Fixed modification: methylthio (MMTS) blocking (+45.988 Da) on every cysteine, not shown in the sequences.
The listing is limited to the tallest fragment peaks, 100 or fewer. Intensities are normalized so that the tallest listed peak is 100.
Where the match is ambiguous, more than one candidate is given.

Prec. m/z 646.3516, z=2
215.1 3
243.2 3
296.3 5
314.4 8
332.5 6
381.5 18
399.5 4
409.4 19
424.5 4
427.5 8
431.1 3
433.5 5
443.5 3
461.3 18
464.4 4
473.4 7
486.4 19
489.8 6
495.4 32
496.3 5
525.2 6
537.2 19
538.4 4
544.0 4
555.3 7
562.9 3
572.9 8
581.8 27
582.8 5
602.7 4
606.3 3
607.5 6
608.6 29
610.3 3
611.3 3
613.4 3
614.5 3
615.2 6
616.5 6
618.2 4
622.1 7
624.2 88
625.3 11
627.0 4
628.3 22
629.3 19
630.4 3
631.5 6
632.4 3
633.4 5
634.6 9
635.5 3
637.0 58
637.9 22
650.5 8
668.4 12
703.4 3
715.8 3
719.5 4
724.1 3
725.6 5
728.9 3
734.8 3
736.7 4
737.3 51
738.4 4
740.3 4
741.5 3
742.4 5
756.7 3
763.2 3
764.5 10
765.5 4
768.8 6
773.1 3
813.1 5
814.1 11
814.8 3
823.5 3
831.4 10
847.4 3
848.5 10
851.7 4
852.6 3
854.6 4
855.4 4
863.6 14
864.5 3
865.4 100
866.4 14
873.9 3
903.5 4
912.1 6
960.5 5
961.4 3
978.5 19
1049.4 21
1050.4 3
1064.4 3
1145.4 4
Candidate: ELAIQIYENAK (near certain)
Mods: none | Formula: C58H94N14O19 | Calculated mass: 1290.6820 Da | Precursor mass error: +5.2 ppm | Cleavages seen: 7 of 10 | Protein: RNA helicase (BEMITA_LOCUS10306, A0A9P0F4J5) | Protein positions: 284-294 | Precursor neutral mass: 1290.689 Da
Peak labels:
m/z 215.1: a2+
m/z 461.3: y4+
m/z 537.2: b5-H2O+
m/z 538.4: b5-H2O+ iso1
m/z 555.3: b5+
m/z 581.8: y10++
m/z 606.3: y5-H2O+
m/z 624.2: y5+
m/z 625.3: y5+ iso1
m/z 637.0: parent-H2O++
m/z 668.4: b6+
m/z 737.3: y6+
m/z 738.4: y6+ iso1
m/z 831.4: b7+
m/z 847.4: y7-H2O+
m/z 848.5: y7-NH3+
m/z 865.4: y7+
m/z 866.4: y7+ iso1
m/z 978.5: y8+
m/z 1049.4: y9+
m/z 1050.4: y9+ iso1

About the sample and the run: Organism: Bemisia tabaci. Conditions of this sample: material: whole adult insects; medium: cotton seedlings. Digestion of the proteins employed trypsin. Source instrument: LTQ Orbitrap Velos. Fragments were measured at unit resolution, so match them within 0.5 m/z.